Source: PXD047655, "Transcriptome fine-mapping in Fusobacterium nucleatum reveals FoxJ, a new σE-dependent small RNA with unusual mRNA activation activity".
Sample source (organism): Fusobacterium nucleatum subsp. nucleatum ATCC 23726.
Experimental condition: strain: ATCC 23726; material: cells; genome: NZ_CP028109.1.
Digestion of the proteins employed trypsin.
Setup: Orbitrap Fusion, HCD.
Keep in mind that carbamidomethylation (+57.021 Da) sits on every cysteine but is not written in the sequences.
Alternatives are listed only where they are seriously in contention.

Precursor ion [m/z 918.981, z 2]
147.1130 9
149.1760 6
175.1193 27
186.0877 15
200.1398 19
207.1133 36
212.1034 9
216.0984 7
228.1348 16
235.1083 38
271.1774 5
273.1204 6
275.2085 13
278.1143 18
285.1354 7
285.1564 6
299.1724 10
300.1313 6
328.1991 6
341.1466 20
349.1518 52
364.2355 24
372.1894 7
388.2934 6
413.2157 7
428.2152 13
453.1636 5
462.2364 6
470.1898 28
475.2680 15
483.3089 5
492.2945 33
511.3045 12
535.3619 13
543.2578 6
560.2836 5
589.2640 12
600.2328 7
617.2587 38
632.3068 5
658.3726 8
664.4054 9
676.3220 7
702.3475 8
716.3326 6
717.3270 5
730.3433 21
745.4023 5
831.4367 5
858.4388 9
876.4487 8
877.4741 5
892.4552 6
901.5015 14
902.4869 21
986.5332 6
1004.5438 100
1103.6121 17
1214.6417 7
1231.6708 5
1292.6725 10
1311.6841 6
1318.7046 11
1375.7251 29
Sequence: AYNLGSQVPNEEFIKK (confident)
Mods: none | Chemical formula: C83H129N21O26 | Share of listed intensity explained: 64% | Bond coverage: 12 of 15 | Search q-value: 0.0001 | Protein: Lysine 5,6-aminomutase beta subunit (FN1862, Q8RHX8) | Protein positions: 160-175 | Stretches of unproven order: A1-Y2, P9-E11
Labelled peaks: 147.11 y1, 200.14 int(NL-CO), 207.11 a2, 212.10 int(PN), 216.10 int(SQ), 228.13 int(NL), 235.11 b2, 273.12 int(GSQ), 275.21 y2, 278.11 int(YN), 285.16 int(NLG), 341.15 int(PNE), 349.15 b3, 372.19 int(NLGS), 388.29 y3, 462.24 b4, 470.19 int(PNEE), 535.36 y4, 589.26 b6-NH3, 617.26 int(PNEEF), 664.41 y5, 716.33 b7-H2O, 717.33 b7-NH3, 730.34 int(PNEEFI), 986.53 y8-H2O, 1004.54 y8, 1103.61 y9, 1214.64 y10-NH3, 1231.67 y10, 1318.70 y11, 1375.73 y12